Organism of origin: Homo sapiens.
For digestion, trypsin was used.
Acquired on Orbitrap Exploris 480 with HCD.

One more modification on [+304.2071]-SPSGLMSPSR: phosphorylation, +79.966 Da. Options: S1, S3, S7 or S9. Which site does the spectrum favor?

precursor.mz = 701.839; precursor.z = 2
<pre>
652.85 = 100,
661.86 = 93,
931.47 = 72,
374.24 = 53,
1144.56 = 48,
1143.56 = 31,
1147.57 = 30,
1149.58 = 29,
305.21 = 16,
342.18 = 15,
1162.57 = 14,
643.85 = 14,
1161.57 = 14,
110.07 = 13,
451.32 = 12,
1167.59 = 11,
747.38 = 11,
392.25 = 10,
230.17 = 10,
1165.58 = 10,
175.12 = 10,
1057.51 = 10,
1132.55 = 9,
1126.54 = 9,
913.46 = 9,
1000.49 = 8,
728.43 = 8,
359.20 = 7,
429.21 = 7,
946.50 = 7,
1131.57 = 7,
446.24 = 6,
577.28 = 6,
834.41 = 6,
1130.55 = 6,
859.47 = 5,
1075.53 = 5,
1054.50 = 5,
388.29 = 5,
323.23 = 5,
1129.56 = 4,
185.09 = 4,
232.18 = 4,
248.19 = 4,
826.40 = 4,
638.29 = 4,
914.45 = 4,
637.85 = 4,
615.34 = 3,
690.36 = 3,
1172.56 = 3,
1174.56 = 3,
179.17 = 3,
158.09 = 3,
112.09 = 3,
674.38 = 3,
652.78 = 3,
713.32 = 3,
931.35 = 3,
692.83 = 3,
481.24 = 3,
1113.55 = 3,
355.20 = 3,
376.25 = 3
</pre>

S1, not S3, is consistent with y8 at 834.41 and y9 at 931.47. The ion evidence from y4 at 446.24, y7 at 747.38 and y9 at 931.47 matches a modified S1 and not a modification on S7. Compatible with y3 at 359.20, y7 at 747.38 and y9 at 931.47: S1. Not compatible: S9. The modification is located at S1, i.e. [+304.2071]-S[+79.9663]PSGLMSPSR.

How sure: high, 99%
Fragment ions: [(112.09, "imm. R-NH3"), (158.09, "y1-NH3"), (175.12, "y1"), (305.21, "tag ion"), (342.18, "y3-NH3"), (355.20, "internal-PSGL"), (359.20, "y3"), (429.21, "y4-NH3"), (446.24, "y4"), (577.28, "y5"), (615.34, "b4-H3PO4"), (638.29, "b3-H2O"), (652.85, "prec-H3PO4(2+)"), (690.36, "y6"), (692.83, "prec-H2O(2+)"), (713.32, "b4"), (728.43, "b5-H3PO4"), (747.38, "y7"), (826.40, "b5"), (834.41, "y8"), (859.47, "b6-H3PO4"), (913.46, "y9-H2O"), (914.45, "y9-NH3"), (931.47, "y9"), (946.50, "b7-H3PO4")]